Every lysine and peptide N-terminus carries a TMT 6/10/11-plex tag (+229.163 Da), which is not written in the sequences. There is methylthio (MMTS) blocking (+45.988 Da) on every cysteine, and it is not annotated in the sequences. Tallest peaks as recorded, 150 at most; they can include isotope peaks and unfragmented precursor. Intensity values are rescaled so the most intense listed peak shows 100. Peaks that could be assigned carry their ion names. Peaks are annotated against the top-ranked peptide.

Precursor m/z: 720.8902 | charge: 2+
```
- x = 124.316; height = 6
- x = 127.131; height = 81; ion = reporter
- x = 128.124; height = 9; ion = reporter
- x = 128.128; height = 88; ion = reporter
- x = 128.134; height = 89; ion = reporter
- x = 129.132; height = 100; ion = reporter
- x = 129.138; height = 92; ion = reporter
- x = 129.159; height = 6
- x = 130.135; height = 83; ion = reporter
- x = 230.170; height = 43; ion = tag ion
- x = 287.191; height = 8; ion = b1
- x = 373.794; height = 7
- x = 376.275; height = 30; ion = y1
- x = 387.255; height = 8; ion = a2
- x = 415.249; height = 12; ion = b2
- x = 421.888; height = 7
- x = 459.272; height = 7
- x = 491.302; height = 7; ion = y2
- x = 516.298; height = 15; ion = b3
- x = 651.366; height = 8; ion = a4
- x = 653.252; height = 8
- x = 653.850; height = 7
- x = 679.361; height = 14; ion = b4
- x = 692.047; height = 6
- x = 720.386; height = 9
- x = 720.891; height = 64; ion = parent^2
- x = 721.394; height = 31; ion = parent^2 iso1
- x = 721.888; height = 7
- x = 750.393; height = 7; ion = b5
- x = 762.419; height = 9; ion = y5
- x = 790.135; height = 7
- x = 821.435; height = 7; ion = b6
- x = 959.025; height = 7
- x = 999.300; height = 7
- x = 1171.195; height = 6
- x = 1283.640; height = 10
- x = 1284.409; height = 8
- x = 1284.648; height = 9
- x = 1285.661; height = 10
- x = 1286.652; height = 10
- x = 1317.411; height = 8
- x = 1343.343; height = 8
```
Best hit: GQTYAAEDK
Chance of being right: 99%
Elemental formula: C57[13C]8H103N13[15N]2O21
Calculated monoisotopic mass: 1439.7662 Da
Mass error: -0.2 ppm
Matched intensity: 84%
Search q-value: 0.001
Protein: Popeye domain-containing protein 1 (BVES, G1TCN9)
Order taken from the database: none

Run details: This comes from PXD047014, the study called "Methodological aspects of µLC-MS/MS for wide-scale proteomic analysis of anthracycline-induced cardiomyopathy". This sample is of Oryctolagus cuniculus origin. enzyme=trypsin. Instrument = Q Exactive; fragmentation = HCD.